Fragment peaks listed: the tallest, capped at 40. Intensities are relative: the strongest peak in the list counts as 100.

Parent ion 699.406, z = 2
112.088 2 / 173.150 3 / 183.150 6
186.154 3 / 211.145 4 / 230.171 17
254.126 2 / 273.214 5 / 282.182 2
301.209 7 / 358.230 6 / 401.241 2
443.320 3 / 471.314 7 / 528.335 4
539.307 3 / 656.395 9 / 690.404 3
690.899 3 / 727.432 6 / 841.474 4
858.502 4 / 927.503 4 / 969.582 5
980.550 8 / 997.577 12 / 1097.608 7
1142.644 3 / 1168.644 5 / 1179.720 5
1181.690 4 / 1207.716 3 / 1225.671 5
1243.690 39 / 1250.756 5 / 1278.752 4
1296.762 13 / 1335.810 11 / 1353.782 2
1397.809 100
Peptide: [TMT6plex]-AGLGQANRPIAT
Assignment confidence: 99%
Elemental formula: C57[13C]4H105N18[15N]O18; Monoisotopic mass: 1396.7990 Da; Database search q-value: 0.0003; Measured neutral mass: 1396.797 Da; Termini: one end was not made by the enzyme; Stretches of unproven order: P9-I10
Peak identities:
112.09: Imm-R-NH3
230.17: tag ion
273.21: a1
282.18: int PIA
301.21: b1
358.23: b2
401.24: y4
443.32: a3
471.31: b3
528.34: b4
539.31: b9-NH3++
656.40: b5
690.40: parent-H2O++
690.90: parent-NH3++
727.43: b6
841.47: b7
927.50: y9
969.58: a8
980.55: b8-NH3
997.58: b8
1097.61: y11
1179.72: a10
1207.72: b10
1250.76: a11
1278.75: b11
1397.81: parent

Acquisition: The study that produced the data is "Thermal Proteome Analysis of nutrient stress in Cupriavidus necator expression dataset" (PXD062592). Organism(s): Cupriavidus necator H16. Conditions of this sample: strain: H16; material: cells. Protease: trypsin. The peptides were measured on Q Exactive. Note that fragments of known charge are reported as if singly charged.